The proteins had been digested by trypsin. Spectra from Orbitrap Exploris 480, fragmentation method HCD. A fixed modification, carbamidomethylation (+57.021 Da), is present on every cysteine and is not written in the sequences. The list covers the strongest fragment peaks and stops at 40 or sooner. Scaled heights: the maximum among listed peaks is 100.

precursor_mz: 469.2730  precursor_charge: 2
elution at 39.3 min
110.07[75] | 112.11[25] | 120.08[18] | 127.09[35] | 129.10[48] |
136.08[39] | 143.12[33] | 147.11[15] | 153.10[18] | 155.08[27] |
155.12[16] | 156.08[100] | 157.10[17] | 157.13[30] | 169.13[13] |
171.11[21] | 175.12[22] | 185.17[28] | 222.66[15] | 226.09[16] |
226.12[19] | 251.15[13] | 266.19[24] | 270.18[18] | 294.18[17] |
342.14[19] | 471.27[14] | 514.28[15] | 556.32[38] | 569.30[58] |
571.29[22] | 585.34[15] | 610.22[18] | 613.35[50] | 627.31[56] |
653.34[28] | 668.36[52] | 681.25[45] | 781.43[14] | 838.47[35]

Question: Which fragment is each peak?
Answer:
129.10 → a2
136.08 → Y immonium
147.11 → y1
157.10 → b2
270.18 → b3
569.30 → y5
668.36 → y6
838.47 → y8

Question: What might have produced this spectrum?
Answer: VGIVGYTTK [99%]

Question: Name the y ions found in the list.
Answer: y1, y5, y6 and y8.

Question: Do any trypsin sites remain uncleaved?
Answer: No site was missed.

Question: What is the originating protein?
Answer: 5'-nucleotidase (G1KC82, Anolis carolinensis), residues 169 to 177 (not unique: other genes encoding it, 1).

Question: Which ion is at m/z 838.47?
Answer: m/z: 838.47 | Ion: y8 | Description: the last 8 residues (GIVGYTTK), charge 1+